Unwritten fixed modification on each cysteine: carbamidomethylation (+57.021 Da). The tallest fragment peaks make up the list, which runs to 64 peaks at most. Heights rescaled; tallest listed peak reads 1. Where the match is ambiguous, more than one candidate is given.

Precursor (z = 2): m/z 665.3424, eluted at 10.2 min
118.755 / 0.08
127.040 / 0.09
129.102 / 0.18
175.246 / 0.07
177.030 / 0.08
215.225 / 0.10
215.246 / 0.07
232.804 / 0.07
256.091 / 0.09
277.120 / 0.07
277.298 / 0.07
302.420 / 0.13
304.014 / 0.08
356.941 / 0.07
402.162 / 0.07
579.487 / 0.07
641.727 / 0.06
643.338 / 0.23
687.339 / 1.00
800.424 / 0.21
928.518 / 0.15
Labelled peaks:
mz,ion
687.34,y6+
800.42,y7+
928.52,y8+
402.16,b4+
643.34,b6+
256.09,b3-H2O+
Sequence: GSEQKIPEATNR (90%)
Modifications: none
Share of listed intensity explained: 58%
Cleavages seen: 3 of 11
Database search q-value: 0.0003
Source protein: Antithrombin-III (SERPINC1, P01008)
Protein's organism: Homo sapiens
Termini: one end was not made by the enzyme
Residues whose order the peaks leave open: G1-Q4, P7-R12

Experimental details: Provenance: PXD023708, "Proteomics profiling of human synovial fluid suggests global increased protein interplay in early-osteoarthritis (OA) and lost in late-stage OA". Sample from Homo sapiens. Recorded for this sample: material: synovial fluid; clinical group: knee osteoarthritis. Digestion was done with trypsin. Instrument = Q Exactive HF-X; fragmentation = HCD.